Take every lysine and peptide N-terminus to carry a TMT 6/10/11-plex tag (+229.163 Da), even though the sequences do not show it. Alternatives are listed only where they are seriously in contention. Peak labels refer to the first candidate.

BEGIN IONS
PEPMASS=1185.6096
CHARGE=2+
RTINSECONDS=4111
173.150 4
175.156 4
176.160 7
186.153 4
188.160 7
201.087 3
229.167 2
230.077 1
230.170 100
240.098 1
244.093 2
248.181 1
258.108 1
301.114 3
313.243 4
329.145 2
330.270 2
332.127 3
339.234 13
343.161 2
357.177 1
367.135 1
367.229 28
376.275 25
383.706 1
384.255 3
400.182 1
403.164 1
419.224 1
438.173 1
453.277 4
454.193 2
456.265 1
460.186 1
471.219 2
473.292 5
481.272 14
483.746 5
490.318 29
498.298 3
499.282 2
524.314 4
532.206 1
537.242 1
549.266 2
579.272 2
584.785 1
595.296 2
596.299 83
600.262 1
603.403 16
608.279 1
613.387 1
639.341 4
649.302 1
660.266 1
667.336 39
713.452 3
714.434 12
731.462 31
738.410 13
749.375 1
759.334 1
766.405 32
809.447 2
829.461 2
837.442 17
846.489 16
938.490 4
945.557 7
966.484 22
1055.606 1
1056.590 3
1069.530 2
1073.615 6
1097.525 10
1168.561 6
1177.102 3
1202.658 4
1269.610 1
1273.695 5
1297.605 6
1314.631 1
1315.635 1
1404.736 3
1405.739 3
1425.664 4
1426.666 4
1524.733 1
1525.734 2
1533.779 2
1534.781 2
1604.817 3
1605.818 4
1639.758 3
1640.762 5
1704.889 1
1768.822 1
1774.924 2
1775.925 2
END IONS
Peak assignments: 201.087 int. AE | 230.077 int. ND | 230.170 intact tag | 240.098 int. EQ-H2O | 244.093 int. DQ | 258.108 int. EQ | 301.114 int. NDA | 329.145 int. AEQ | 332.127 int. AEM | 339.234 a1 | 343.161 int. QVD | 357.177 int. EQV | 367.229 b1 | 376.275 y1 | 400.182 int. NDAV | 403.164 int. AEMA | 453.277 a2 | 460.186 int. MAEQ | 471.219 int. QVDQ | 473.292 y2-NH3 | 481.272 b2 | 490.318 y2 | 549.266 b8++ | 579.272 b3-NH3 | 584.785 b9++ | 596.299 b3 | 603.403 y3 | 639.341 a4 | 649.302 b10++ | 667.336 b4 | 713.452 y4-H2O | 714.434 y4-NH3 | 731.462 y4 | 738.410 a5 | 749.375 b5-NH3 | 766.405 b5 | 809.447 a6 | 829.461 y5-NH3 | 837.442 b6 | 846.489 y5 | 938.490 a7 | 945.557 y6 | 966.484 b7 | 1055.606 y7-H2O | 1056.590 y7-NH3 | 1069.530 a8 | 1073.615 y7 | 1097.525 b8 | 1168.561 b9 | 1177.102 precursor-NH3++ | 1202.658 y8 | 1269.610 a10 | 1273.695 y9 | 1297.605 b10 | 1404.736 y10 | 1405.739 y10 13C | 1425.664 b11 | 1426.666 b11 13C | 1524.733 b12 | 1525.734 b12 13C | 1533.779 y11 | 1534.781 y11 13C | 1604.817 y12 | 1605.818 y12 13C | 1639.758 b13 | 1640.762 b13 13C | 1774.924 y14 | 1775.925 y14 13C
ID: HNDAVAEMAEQVDQLNK
Conf.: high
Lower-ranked matches: none
PTMs: only the fixed ones
Chemical formula: C94[13C]8H166N26[15N]2O34S
Calculated mass: 2369.2051 Da
Mass error: -0.2 ppm
Share of listed intensity explained: 89%
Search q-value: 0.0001
Residues whose order the peaks leave open: none

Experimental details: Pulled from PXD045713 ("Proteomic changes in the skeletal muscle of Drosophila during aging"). Species: Drosophila melanogaster. Sample conditions: run type: fraction series; strain: w1118; material: thorax (skeletal muscle), male; mixed conditions: age 1 week and 8 weeks; fraction: 6. Cleaved with trypsin. Acquisition details: instrument Orbitrap Fusion, fragmentation HCD.